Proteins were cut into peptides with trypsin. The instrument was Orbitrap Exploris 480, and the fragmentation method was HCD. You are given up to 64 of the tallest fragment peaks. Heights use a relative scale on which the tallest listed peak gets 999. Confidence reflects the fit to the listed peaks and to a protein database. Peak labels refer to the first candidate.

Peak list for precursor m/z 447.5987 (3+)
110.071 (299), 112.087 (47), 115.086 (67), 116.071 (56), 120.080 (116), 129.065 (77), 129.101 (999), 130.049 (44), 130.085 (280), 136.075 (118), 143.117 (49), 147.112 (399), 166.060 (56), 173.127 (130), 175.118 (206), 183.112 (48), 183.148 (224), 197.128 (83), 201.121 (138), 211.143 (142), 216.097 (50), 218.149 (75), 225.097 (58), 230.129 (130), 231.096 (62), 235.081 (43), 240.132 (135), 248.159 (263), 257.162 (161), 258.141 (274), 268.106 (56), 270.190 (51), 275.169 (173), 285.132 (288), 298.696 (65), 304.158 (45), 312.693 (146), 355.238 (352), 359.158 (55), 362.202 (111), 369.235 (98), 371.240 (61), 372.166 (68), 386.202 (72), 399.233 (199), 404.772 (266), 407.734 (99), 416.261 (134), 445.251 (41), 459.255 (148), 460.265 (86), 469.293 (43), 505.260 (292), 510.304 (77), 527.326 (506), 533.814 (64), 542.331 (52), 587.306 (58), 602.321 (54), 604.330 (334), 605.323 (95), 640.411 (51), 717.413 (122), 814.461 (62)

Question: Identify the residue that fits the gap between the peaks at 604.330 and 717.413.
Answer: Delta = 113.083; match: leucine or isoleucine (L/I) (residue mass 113.084).

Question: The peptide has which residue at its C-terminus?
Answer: K, that is, lysine.

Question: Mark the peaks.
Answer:
mz,ion
147.112,y1 +K
275.169,y2 +Q
505.260,y4 +TE
604.330,y5 +V
717.413,y6 +L
814.461,y7 +P
407.734,y7(2+)
270.190,b2 +RI
399.233,b3 +E
527.326,b4 +K
312.693,b5(2+) +P
369.235,b6(2+) +L
469.293,b8(2+) +VT
533.814,b9(2+) +E
129.101,y1-H2O
130.085,y1-NH3
258.141,y2-NH3
386.202,y3-H2O
587.306,y5-NH3
510.304,b4-NH3
371.240,a3
112.087,imm(R-NH3)

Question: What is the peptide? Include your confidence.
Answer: RIEKPLVTEQK
Match confidence: confident, 99%